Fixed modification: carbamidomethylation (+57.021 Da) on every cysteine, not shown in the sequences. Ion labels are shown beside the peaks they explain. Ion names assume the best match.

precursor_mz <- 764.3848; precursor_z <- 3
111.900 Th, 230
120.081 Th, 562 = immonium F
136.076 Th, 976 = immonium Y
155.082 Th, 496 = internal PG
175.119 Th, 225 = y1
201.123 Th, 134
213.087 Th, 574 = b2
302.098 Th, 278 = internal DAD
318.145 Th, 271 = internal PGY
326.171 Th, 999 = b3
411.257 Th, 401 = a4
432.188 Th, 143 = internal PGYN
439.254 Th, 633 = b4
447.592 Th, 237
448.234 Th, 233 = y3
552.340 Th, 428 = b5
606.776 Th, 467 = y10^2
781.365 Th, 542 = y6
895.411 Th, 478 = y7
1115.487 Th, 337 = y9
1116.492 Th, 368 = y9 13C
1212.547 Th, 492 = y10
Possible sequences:
  PDLIILDADLPGYNGFELCR (confidence 0.99)
Modified residues: only the fixed ones | Chemical formula: C103H159N25O32S | Mass error: +1.0 ppm | Explained intensity: 94% | Bonds covered: 10 of 19 | Observed mass: 2290.133 Da | Order not fixed by the main ion series: P1-D2, L6-L10, G12-Y13, G15-E17, L18-C19

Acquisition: The sample under study is from Synechococcus elongatus PCC 7942 = FACHB-805. Isolated thylakoid membranes digested in-solution with trypsin (Rapigest, ammonium bicarbonate), C18 StageTip desalting; nanoLC-MS/MS on a Q Exactive in data-dependent top-10 mode; label-free quantification in Progenesis QI. Sample details: strain: PCC 7942; material: isolated thylakoid membranes; genotype: wild type; medium: BG11; treatment: growth light (40 µmol photons m-2 s-1); time: 14 days. Protease for the digest: trypsin. Run on Q Exactive.